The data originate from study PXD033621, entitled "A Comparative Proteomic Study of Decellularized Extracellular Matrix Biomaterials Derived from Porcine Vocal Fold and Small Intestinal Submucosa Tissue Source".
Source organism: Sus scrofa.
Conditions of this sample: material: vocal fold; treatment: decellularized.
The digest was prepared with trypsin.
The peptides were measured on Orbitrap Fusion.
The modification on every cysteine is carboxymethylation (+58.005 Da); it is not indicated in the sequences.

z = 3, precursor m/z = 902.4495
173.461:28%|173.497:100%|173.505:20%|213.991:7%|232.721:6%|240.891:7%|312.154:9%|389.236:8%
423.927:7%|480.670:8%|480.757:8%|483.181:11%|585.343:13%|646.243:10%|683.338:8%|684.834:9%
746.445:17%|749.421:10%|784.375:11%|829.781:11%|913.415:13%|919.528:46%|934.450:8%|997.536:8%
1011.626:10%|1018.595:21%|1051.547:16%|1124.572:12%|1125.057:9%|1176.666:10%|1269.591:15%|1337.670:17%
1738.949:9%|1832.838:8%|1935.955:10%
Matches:
* AVENPTATEIQDVCSAVGLNVFLEK (90%)
Modified residues: only the fixed ones
Molecular formula: C117H189N29O42S
Calculated monoisotopic mass: 2704.3266 Da
Matched intensity: 31%
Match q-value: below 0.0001
Protein's organism: Sus scrofa
Precursor neutral mass: 2704.327 Da
Identified fragments:
y8: 919.528
y9: 1018.595
y12: 1337.670
b12: 1269.591
b9: 913.415
b8: 784.375
y6: 749.421
y11: 1176.666
b7: 683.338
y3: 389.236